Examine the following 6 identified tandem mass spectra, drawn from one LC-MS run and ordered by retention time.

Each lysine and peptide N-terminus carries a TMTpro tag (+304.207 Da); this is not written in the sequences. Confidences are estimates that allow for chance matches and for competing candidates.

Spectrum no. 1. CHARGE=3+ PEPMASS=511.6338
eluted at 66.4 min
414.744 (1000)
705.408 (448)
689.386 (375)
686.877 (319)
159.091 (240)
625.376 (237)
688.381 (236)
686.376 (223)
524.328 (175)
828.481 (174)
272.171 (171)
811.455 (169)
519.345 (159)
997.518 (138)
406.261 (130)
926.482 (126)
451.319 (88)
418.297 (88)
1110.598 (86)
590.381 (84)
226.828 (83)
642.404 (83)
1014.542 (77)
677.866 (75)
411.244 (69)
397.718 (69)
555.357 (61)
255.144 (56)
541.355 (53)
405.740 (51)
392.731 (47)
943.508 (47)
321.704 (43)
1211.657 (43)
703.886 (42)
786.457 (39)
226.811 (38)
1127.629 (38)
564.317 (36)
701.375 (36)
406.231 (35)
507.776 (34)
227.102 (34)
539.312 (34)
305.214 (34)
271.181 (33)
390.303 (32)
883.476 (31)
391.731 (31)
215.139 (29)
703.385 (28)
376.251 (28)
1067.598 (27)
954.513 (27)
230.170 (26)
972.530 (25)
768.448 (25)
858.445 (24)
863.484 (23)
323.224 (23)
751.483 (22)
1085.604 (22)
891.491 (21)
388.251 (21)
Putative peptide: TLADWTLRPR, probability 0.99
Mods: only the fixed ones
Labelled peaks:
414.744 (1000) = y6²⁺
705.408 (448) = b4
689.386 (375) = none
686.877 (319) = none
159.091 (240) = immonium W
625.376 (237) = y5-NH3
688.381 (236) = none
686.376 (223) = none
524.328 (175) = y4-NH3
828.481 (174) = y6
272.171 (171) = y2
811.455 (169) = y6-NH3
519.345 (159) = b2
997.518 (138) = y8-NH3
406.261 (130) = b1
926.482 (126) = y7-NH3
451.319 (88) = none
418.297 (88) = none
1110.598 (86) = y9-NH3
590.381 (84) = b3
226.828 (83) = none
642.404 (83) = y5
1014.542 (77) = y8
677.866 (75) = none
411.244 (69) = y3-NH3
397.718 (69) = none
555.357 (61) = none
255.144 (56) = y2-NH3
541.355 (53) = y4
405.740 (51) = y6-H2O²⁺
392.731 (47) = none
943.508 (47) = y7
321.704 (43) = y5²⁺
1211.657 (43) = none
703.886 (42) = none
786.457 (39) = none
226.811 (38) = none
1127.629 (38) = y9
564.317 (36) = y9²⁺
701.375 (36) = none
406.231 (35) = y6-NH3²⁺
507.776 (34) = y8²⁺
227.102 (34) = none
539.312 (34) = none
305.214 (34) = tag ion
271.181 (33) = y4²⁺
390.303 (32) = none
883.476 (31) = none
391.731 (31) = none
215.139 (29) = internal TL
703.385 (28) = none
376.251 (28) = none
1067.598 (27) = none
954.513 (27) = none
230.170 (26) = none
972.530 (25) = none
768.448 (25) = none
858.445 (24) = none
863.484 (23) = none
323.224 (23) = none
751.483 (22) = none
1085.604 (22) = none
891.491 (21) = b5
388.251 (21) = none

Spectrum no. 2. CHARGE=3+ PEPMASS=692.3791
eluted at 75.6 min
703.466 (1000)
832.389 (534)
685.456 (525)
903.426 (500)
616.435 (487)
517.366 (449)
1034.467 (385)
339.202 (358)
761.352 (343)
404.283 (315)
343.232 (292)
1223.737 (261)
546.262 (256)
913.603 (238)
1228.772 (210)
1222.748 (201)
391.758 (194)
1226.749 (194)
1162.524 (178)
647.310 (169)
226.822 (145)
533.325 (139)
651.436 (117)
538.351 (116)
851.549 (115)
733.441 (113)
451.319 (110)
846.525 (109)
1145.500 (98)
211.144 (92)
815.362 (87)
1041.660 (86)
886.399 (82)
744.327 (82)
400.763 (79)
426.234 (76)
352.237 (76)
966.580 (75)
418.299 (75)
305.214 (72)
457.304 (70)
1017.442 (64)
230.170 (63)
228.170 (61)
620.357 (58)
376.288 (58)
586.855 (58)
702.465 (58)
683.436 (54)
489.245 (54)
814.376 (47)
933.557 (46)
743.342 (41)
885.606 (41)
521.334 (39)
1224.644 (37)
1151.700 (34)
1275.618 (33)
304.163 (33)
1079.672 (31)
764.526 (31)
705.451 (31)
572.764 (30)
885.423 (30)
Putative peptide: VIVSPLQMAANTGGQER, probability 0.99
Mods: only the fixed ones
Labelled peaks:
703.466 (1000) = b4
832.389 (534) = y8
685.456 (525) = b4-H2O
903.426 (500) = y9
616.435 (487) = b3
517.366 (449) = b2
1034.467 (385) = y10
339.202 (358) = internal PLQ
761.352 (343) = y7
404.283 (315) = b1
343.232 (292) = none
1223.737 (261) = none
546.262 (256) = y5
913.603 (238) = b6
1228.772 (210) = none
1222.748 (201) = none
391.758 (194) = none
1226.749 (194) = none
1162.524 (178) = y11
647.310 (169) = y6
226.822 (145) = none
533.325 (139) = none
651.436 (117) = none
538.351 (116) = none
851.549 (115) = none
733.441 (113) = none
451.319 (110) = none
846.525 (109) = none
1145.500 (98) = y11-NH3
211.144 (92) = internal PL
815.362 (87) = y8-NH3
1041.660 (86) = b7
886.399 (82) = y9-NH3
744.327 (82) = y7-NH3
400.763 (79) = none
426.234 (76) = internal SPLQ
352.237 (76) = none
966.580 (75) = none
418.299 (75) = none
305.214 (72) = tag ion
457.304 (70) = none
1017.442 (64) = y10-NH3
230.170 (63) = none
228.170 (61) = none
620.357 (58) = none
376.288 (58) = a1
586.855 (58) = none
702.465 (58) = none
683.436 (54) = none
489.245 (54) = y4
814.376 (47) = y8-H2O
933.557 (46) = none
743.342 (41) = y7-H2O
885.606 (41) = a6
521.334 (39) = none
1224.644 (37) = none
1151.700 (34) = none
1275.618 (33) = y12
304.163 (33) = y2
1079.672 (31) = none
764.526 (31) = none
705.451 (31) = none
572.764 (30) = y11-H2O²⁺
885.423 (30) = y9-H2O
Another precursor seems to contribute: LDSILSK, charge 2, m/z 692.44; its peaks: 451.319: y1; 533.325: b2; 538.351: y2; 620.357: b3; 651.436: y3; 733.441: b4; 846.525: b5; 851.549: y5; 933.557: b6; 966.580: y6

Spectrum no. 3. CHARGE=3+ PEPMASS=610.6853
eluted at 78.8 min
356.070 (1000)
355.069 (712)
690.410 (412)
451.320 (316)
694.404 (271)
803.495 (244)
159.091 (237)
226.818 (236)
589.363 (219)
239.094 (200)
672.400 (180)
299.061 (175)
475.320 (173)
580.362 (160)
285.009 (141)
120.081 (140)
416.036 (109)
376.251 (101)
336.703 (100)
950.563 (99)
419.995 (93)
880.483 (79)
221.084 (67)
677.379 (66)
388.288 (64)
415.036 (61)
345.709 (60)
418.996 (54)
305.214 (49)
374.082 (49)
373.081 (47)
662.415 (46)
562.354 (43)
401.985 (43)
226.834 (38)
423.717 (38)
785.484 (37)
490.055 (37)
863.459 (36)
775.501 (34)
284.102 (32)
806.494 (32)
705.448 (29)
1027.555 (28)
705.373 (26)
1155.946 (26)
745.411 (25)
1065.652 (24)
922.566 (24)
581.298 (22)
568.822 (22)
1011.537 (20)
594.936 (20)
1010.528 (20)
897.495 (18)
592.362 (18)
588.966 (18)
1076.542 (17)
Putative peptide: AVNTLFWNEK, probability 0.99
Mods: only the fixed ones
Labelled peaks:
356.070 (1000) = none
355.069 (712) = none
690.410 (412) = b4
451.320 (316) = y1
694.404 (271) = y3
803.495 (244) = b5
159.091 (237) = immonium W
226.818 (236) = none
589.363 (219) = b3
239.094 (200) = none
672.400 (180) = b4-H2O
299.061 (175) = none
475.320 (173) = b2
580.362 (160) = y2
285.009 (141) = none
120.081 (140) = immonium F
416.036 (109) = none
376.251 (101) = b1
336.703 (100) = none
950.563 (99) = b6
419.995 (93) = none
880.483 (79) = y4
221.084 (67) = none
677.379 (66) = y3-NH3
388.288 (64) = none
415.036 (61) = none
345.709 (60) = none
418.996 (54) = none
305.214 (49) = tag ion
374.082 (49) = none
373.081 (47) = none
662.415 (46) = a4
562.354 (43) = y2-H2O
401.985 (43) = none
226.834 (38) = none
423.717 (38) = none
785.484 (37) = b5-H2O
490.055 (37) = none
863.459 (36) = y4-NH3
775.501 (34) = a5
284.102 (32) = none
806.494 (32) = none
705.448 (29) = none
1027.555 (28) = y5
705.373 (26) = none
1155.946 (26) = none
745.411 (25) = none
1065.652 (24) = none
922.566 (24) = a6
581.298 (22) = none
568.822 (22) = none
1011.537 (20) = y5-NH3+i
594.936 (20) = none
1010.528 (20) = y5-NH3
897.495 (18) = none
592.362 (18) = none
588.966 (18) = none
1076.542 (17) = none

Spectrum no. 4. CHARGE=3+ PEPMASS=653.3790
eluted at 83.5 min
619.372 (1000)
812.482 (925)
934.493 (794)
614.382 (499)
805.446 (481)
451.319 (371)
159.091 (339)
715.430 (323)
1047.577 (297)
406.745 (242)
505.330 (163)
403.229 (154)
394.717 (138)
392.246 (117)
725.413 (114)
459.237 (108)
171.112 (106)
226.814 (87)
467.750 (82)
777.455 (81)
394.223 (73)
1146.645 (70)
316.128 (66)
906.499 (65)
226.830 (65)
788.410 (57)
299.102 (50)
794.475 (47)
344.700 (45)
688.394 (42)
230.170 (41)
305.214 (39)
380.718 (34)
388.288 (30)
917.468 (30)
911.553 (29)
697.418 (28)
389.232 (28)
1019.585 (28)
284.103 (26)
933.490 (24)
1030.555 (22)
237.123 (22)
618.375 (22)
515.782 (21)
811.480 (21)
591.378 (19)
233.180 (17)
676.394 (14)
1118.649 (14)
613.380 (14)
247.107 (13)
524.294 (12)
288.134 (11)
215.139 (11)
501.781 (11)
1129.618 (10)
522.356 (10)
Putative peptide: SLNWELVPTYK, probability 0.99
Mods: only the fixed ones
Labelled peaks:
619.372 (1000) = b3
812.482 (925) = y4
934.493 (794) = b5
614.382 (499) = y2
805.446 (481) = b4
451.319 (371) = y1
159.091 (339) = immonium W
715.430 (323) = y3
1047.577 (297) = b6
406.745 (242) = y4²⁺
505.330 (163) = b2
403.229 (154) = none
394.717 (138) = none
392.246 (117) = b1
725.413 (114) = none
459.237 (108) = none
171.112 (106) = none
226.814 (87) = none
467.750 (82) = none
777.455 (81) = a4
394.223 (73) = none
1146.645 (70) = b7
316.128 (66) = internal WE
906.499 (65) = a5
226.830 (65) = none
788.410 (57) = none
299.102 (50) = none
794.475 (47) = y4-H2O
344.700 (45) = none
688.394 (42) = none
230.170 (41) = none
305.214 (39) = tag ion
380.718 (34) = none
388.288 (30) = none
917.468 (30) = b5-NH3
911.553 (29) = y5
697.418 (28) = y3-H2O
389.232 (28) = none
1019.585 (28) = a6
284.103 (26) = none
933.490 (24) = none
1030.555 (22) = b6-NH3
237.123 (22) = none
618.375 (22) = none
515.782 (21) = none
811.480 (21) = none
591.378 (19) = a3
233.180 (17) = none
676.394 (14) = none
1118.649 (14) = a7
613.380 (14) = none
247.107 (13) = none
524.294 (12) = none
288.134 (11) = internal WE-CO
215.139 (11) = none
501.781 (11) = none
1129.618 (10) = b7-NH3
522.356 (10) = none

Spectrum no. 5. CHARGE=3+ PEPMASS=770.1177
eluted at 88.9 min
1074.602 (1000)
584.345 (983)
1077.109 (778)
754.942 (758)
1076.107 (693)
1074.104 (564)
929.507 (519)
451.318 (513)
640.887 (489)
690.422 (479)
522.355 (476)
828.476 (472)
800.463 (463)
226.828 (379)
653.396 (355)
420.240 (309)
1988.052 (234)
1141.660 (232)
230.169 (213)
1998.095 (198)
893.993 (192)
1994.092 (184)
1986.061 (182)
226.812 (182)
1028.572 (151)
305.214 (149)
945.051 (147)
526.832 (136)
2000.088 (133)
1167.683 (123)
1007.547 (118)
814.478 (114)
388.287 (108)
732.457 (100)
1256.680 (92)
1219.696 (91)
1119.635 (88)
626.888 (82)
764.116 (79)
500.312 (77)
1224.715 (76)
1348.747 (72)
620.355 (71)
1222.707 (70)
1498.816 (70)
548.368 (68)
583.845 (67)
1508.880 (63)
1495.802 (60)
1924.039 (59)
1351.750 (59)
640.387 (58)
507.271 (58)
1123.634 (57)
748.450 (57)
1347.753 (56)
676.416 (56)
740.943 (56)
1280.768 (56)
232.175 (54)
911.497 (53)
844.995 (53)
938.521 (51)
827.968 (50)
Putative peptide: DSLKDLVEFMAK, probability 0.99
Mods: only the fixed ones
Labelled peaks:
1074.602 (1000) = none
584.345 (983) = b5²⁺
1077.109 (778) = none
754.942 (758) = b8²⁺
1076.107 (693) = none
1074.104 (564) = none
929.507 (519) = y5
451.318 (513) = y1
640.887 (489) = b6²⁺
690.422 (479) = b7²⁺
522.355 (476) = y2
828.476 (472) = b9²⁺
800.463 (463) = y4
226.828 (379) = none
653.396 (355) = y3
420.240 (309) = b1
1988.052 (234) = none
1141.660 (232) = y7
230.169 (213) = none
1998.095 (198) = none
893.993 (192) = b10²⁺
1994.092 (184) = none
1986.061 (182) = none
226.812 (182) = none
1028.572 (151) = y6
305.214 (149) = tag ion
945.051 (147) = y11²⁺
526.832 (136) = b4²⁺
2000.088 (133) = none
1167.683 (123) = b5
1007.547 (118) = none
814.478 (114) = none
388.287 (108) = none
732.457 (100) = none
1256.680 (92) = y8
1219.696 (91) = none
1119.635 (88) = none
626.888 (82) = none
764.116 (79) = p-H2O³⁺
500.312 (77) = none
1224.715 (76) = none
1348.747 (72) = none
620.355 (71) = b3
1222.707 (70) = none
1498.816 (70) = none
548.368 (68) = none
583.845 (67) = none
1508.880 (63) = b8
1495.802 (60) = none
1924.039 (59) = none
1351.750 (59) = none
640.387 (58) = none
507.271 (58) = b2
1123.634 (57) = none
748.450 (57) = internal SLKD
1347.753 (56) = none
676.416 (56) = none
740.943 (56) = none
1280.768 (56) = b6
232.175 (54) = none
911.497 (53) = y5-H2O
844.995 (53) = y9²⁺
938.521 (51) = none
827.968 (50) = none

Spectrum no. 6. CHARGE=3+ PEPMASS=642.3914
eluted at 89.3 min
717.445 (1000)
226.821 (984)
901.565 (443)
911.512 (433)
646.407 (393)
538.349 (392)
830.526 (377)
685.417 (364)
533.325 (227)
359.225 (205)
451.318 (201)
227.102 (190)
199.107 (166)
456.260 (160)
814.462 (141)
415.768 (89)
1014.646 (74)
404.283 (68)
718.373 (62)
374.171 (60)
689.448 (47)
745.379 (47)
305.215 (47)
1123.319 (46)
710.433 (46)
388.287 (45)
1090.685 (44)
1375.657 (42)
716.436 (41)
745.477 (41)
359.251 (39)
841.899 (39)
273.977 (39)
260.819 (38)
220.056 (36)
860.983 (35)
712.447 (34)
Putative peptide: VELALALPEFSK, probability 0.99
Mods: only the fixed ones
Labelled peaks:
717.445 (1000) = b4
226.821 (984) = none
901.565 (443) = b6
911.512 (433) = y5
646.407 (393) = b3
538.349 (392) = y2
830.526 (377) = b5
685.417 (364) = y3
533.325 (227) = b2
359.225 (205) = none
451.318 (201) = y1
227.102 (190) = internal PE
199.107 (166) = internal PE-CO
456.260 (160) = y5²⁺
814.462 (141) = y4
415.768 (89) = none
1014.646 (74) = b7
404.283 (68) = b1
718.373 (62) = none
374.171 (60) = internal PEF
689.448 (47) = a4
745.379 (47) = none
305.215 (47) = tag ion
1123.319 (46) = none
710.433 (46) = none
388.287 (45) = none
1090.685 (44) = none
1375.657 (42) = none
716.436 (41) = none
745.477 (41) = none
359.251 (39) = none
841.899 (39) = none
273.977 (39) = none
260.819 (38) = none
220.056 (36) = none
860.983 (35) = none
712.447 (34) = none

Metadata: The material is from Bdellovibrio bacteriovorus HD100. Experimental condition: strain: HD100 and K-12 MG1655; material: cell pellet; genotype: wild type; medium: Ca/HEPES buffer. Protein cleavage by trypsin. Measurements were performed with Orbitrap Fusion Lumos as the instrument.